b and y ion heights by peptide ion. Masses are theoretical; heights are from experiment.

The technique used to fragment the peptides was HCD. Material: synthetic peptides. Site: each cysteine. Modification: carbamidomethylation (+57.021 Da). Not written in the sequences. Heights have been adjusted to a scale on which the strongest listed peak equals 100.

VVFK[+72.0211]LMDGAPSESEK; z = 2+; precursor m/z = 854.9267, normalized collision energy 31
147.113; 37.48% y1
199.144; 37.23% b2
276.155; 18.29% y2
346.213; 8.95% b3
363.187; 11.15% y3
492.230; 14.42% y4
546.329; 18.46% b4
579.262; 8.10% y5
582.266; 4.39% y11²⁺
609.315; 2.33% b11²⁺
659.413; 17.16% b5
676.315; 100.00% y6
682.324; 5.47% y12²⁺
747.352; 14.45% y7
755.858; 6.75% y13²⁺
804.373; 36.50% y8
805.393; 6.77% y14²⁺
919.400; 57.52% y9
962.502; 5.00% b8
1033.539; 5.96% b9
1050.441; 79.64% y10
1163.525; 59.52% y11
1363.641; 8.26% y12
1510.709; 20.56% y13
1609.778; 0.56% y14

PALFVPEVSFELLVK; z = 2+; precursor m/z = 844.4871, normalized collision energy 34
147.113; 13.39% y1
169.097; 86.77% b2
246.181; 4.41% y2
282.181; 100.00% b3
359.265; 4.67% y3
429.250; 63.82% b4
472.349; 10.35% y4
528.318; 12.74% b5
580.832; 3.66% y10²⁺
601.392; 4.74% y5
835.492; 7.92% y7
934.561; 5.63% y8
1063.603; 2.49% y9
1160.656; 85.21% y10
1259.725; 8.11% y11
1406.793; 5.86% y12

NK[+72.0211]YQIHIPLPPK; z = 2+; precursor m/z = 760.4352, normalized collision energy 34
147.113; 15.44% y1
244.166; 39.11% y2
315.166; 43.68% b2
341.218; 100.00% y3
428.719; 4.38% b6²⁺
454.302; 2.55% y4
478.230; 12.62% b3
551.355; 21.11% y5
590.330; 1.77% b9²⁺
606.288; 7.37% b4
664.439; 3.28% y6
703.414; 2.82% y11²⁺
719.372; 7.17% b5
801.498; 6.57% y7
856.431; 21.67% b6
914.582; 4.66% y8
969.515; 23.44% b7
1042.641; 3.12% y9
1066.568; 5.29% b8
1179.652; 13.45% b9
1205.704; 7.54% y10

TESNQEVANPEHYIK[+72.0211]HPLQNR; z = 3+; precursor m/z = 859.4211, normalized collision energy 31
175.119; 5.12% y1
209.114; 0.26% y3²⁺
231.098; 9.22% b2
289.162; 1.22% y2
318.130; 2.26% b3
382.712; 0.57% y6²⁺
417.220; 0.91% y3
432.173; 1.18% b4
482.770; 0.78% y7²⁺
530.305; 0.78% y4
539.312; 0.29% y8²⁺
560.231; 0.98% b5
627.357; 12.73% y5
689.274; 0.73% b6
689.373; 2.47% y10²⁺
750.323; 0.15% b13²⁺
753.894; 0.82% y11²⁺
764.416; 7.89% y6
788.342; 0.35% b7
802.421; 10.41% y12²⁺
859.442; 100.00% y13²⁺
894.961; 8.81% y14²⁺
944.495; 8.52% y15²⁺
964.532; 5.35% y7
973.422; 0.23% b9
1009.016; 7.73% y16²⁺
1073.045; 1.78% y17²⁺
1077.616; 1.97% y8
1080.521; 0.54% b18²⁺
1130.067; 1.61% y18²⁺
1173.583; 3.73% y19²⁺
1199.517; 0.13% b11
1238.104; 0.42% y20²⁺
1240.680; 1.45% y9
1336.576; 0.23% b12
1377.739; 0.74% y10
1603.834; 1.04% y12
1717.877; 0.14% y13
1788.914; 0.05% y14